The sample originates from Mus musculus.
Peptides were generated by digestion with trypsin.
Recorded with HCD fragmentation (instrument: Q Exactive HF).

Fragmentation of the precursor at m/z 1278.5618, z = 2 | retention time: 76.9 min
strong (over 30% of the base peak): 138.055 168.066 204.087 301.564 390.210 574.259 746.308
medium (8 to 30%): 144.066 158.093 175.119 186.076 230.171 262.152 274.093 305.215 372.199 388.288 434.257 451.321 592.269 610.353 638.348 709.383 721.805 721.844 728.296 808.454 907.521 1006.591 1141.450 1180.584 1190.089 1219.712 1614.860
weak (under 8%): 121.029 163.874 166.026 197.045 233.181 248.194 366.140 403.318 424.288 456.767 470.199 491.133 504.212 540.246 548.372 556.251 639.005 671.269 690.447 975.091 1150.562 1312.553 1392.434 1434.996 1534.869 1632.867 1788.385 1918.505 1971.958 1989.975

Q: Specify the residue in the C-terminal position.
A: R = arginine.

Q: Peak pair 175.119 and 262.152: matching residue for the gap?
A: Spacing 87.033 -> serine (S), residue mass 87.032.

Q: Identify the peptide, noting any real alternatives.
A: (tmtpro)-FGEAVVVGRPGS(ph)GDGDS(ph)DQSR
ID confidence: 99%

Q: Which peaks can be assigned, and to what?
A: 158.09 y1-NH3, 175.12 y1, 262.15 y2, 305.22 intact tag, 372.20 y3-H2O, 390.21 y3, 424.29 a1, 574.26 y5-H3PO4, 610.35 a3, 638.35 b3, 709.38 b4, 746.31 y7-H3PO4, 808.45 b5, 907.52 b6, 1006.59 b7, 1219.71 b9, 1614.86 b14-H3PO4